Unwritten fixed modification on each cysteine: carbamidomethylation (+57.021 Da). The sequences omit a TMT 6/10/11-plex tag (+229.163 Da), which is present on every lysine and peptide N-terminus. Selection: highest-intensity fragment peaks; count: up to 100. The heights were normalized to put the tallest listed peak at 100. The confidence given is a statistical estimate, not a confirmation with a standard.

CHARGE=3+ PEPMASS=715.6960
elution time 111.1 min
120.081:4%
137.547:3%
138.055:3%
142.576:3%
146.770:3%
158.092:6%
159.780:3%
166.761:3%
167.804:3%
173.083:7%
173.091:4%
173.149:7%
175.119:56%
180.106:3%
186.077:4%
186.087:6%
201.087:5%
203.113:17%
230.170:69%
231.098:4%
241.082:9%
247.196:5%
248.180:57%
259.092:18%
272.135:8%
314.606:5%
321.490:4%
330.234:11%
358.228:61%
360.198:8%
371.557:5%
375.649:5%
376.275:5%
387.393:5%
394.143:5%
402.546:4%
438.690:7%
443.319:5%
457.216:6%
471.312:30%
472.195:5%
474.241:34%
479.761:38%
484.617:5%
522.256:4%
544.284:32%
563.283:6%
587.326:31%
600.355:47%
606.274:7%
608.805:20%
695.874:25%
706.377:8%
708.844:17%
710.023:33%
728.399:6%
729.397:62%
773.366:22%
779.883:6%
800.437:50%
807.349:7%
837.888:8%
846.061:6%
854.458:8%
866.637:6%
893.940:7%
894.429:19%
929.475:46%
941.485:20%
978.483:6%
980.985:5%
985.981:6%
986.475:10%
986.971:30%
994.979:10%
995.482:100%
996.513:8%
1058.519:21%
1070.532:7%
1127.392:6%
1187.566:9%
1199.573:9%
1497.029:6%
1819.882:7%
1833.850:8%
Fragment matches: 175.12 y1, 360.20 y3, 474.24 y4, 587.33 y5, 479.76 y8²⁺, 544.28 y9²⁺, 608.81 y10²⁺, 708.84 y12²⁺, 773.37 y13²⁺, 837.89 y14²⁺, 894.43 y15²⁺, 358.23 b1, 471.31 b2, 600.36 b3, 729.40 b4, 800.44 b5, 929.48 b6, 1058.52 b7, 1187.57 b8, 779.88 b11²⁺, 985.98 b15²⁺, 158.09 y1-NH3, 272.14 y2-NH3, 457.22 y4-NH3, 854.46 y7-NH3, 941.49 y8-NH3, 1070.53 y9-NH3, 1199.57 y10-NH3, 330.23 a1, 443.32 a2, 710.02 precursor-NH3³⁺, 173.09 EA-CO internal, 186.09 NA internal, 201.09 EA internal, 231.10 EE-CO internal, 241.08 EE-H2O internal, 259.09 EE internal, 230.17 cleaved tag, 986.48 b15²⁺ isotope
Sequence: QLEEAEEESQRINANR [firm, 99%]
Modifications: only the fixed ones | Precursor error: +0.0 ppm | Share of listed intensity explained: 66% | Cleavages seen: 12 of 15 | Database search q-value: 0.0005 | Source protein: Myosin-11 (MYH11, P35749) | Species: Homo sapiens

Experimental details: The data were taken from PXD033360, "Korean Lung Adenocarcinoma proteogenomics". Source species: Homo sapiens. Conditions of this sample: material: lung tissue; clinical group: never-smoker lung adenocarcinoma without EGFR or ALK alteration; extract: tryptic peptides, high-pH reversed-phase fraction, global proteome; fraction: 23. Protease for the digest: trypsin. Fragment spectra were generated by HCD and measured on Q Exactive.